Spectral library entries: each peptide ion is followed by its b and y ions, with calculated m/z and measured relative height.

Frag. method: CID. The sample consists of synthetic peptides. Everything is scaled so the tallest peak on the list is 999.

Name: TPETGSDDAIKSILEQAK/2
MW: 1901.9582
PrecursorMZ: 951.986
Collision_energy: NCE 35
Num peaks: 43
328.150 62 b3
346.208 62 y3
429.198 104 b4
475.251 62 y4
486.219 42 b5
515.319 42 y9++
550.837 42 y10++
558.264 42 b11++
588.335 229 y5
601.780 42 b12++
608.351 62 y11++
658.322 42 b13++
665.864 42 y12++
688.278 187 b7
701.419 125 y6
709.380 62 y13++
714.864 62 b14++
737.891 166 y14++
779.386 125 b15++
788.451 999 y7
803.305 312 b8
843.415 83 b16++
852.936 416 y16++
874.342 146 b9
878.934 250 b17++
901.463 333 y17++
916.546 666 y8
987.427 270 b10
1029.630 187 y9
1100.667 416 y10
1115.521 125 b11
1202.554 42 b12
1215.694 354 y11
1315.638 125 b13
1330.721 83 y12
1417.753 125 y13
1428.722 146 b14
1474.775 187 y14
1557.764 166 b15
1575.822 104 y15
1685.823 62 b16
1704.865 42 y16
1756.860 62 b17

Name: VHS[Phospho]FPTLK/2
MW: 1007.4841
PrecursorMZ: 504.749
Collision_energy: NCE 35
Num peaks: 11
147.113 10 y1
237.135 230 b2
260.197 20 y2
361.245 20 y3
404.133 20 b3
455.215 999 y7++
458.297 140 y4
551.201 10 b4
605.366 90 y5
772.364 270 y6
862.386 30 b7

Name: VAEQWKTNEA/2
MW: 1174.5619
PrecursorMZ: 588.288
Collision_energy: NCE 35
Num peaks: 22
171.113 50 b2
219.098 90 y2
300.155 110 b3
333.140 70 y3
371.698 20 b6++
374.685 20 y6++
428.214 230 b4
434.188 140 y4
438.714 20 y7++
479.243 30 b8++
503.235 270 y8++
538.754 130 y9++
543.764 999 b9++
562.283 440 y5
614.293 400 b5
742.388 120 b6
748.362 509 y6
843.436 120 b7
876.421 260 y7
957.479 170 b8
1005.464 180 y8
1076.501 40 y9